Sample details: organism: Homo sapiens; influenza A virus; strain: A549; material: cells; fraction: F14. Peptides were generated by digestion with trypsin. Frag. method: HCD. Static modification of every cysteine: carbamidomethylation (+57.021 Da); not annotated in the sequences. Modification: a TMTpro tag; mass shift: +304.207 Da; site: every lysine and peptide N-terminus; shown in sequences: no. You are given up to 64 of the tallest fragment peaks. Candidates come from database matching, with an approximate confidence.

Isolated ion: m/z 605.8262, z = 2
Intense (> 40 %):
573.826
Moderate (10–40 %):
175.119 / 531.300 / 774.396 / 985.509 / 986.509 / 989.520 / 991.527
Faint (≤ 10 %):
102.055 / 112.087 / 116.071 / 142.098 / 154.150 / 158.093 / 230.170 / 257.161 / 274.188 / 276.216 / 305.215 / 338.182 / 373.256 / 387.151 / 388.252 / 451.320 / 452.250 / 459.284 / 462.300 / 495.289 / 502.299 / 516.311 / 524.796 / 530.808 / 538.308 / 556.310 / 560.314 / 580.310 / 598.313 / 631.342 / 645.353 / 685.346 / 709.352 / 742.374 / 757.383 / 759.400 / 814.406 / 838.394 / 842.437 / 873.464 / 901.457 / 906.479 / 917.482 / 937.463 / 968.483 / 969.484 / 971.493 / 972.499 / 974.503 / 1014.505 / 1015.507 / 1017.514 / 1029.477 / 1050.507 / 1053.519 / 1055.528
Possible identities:
1. M(+15.99)QEEVVR (very high)
Modified residues: oxidation on M1 | Chemical formula: C44[13C]7H88N12[15N]2O17S | Calculated monoisotopic mass: 1209.6348 Da | Precursor mass error: +2.5 ppm | Matched intensity: 49% | Cleavages seen: 6 of 6 | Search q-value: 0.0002 | Source protein: Plectin (PLEC, Q15149) | Position in protein: 1534-1540
Labelled peaks:
102.055,immonium E
112.087,immonium R-NH3
158.093,y1-NH3
175.119,y1
257.161,y2-NH3
274.188,y2
305.215,cleaved tag
373.256,y3
452.250,b1
502.299,y4
516.311,b2-CH4SO
573.826,precursor-CH4SO++
580.310,b2
631.342,y5
645.353,b3-CH4SO
709.352,b3
742.374,y6-NH3
759.400,y6
774.396,b4-CH4SO
838.394,b4
873.464,b5-CH4SO
937.463,b5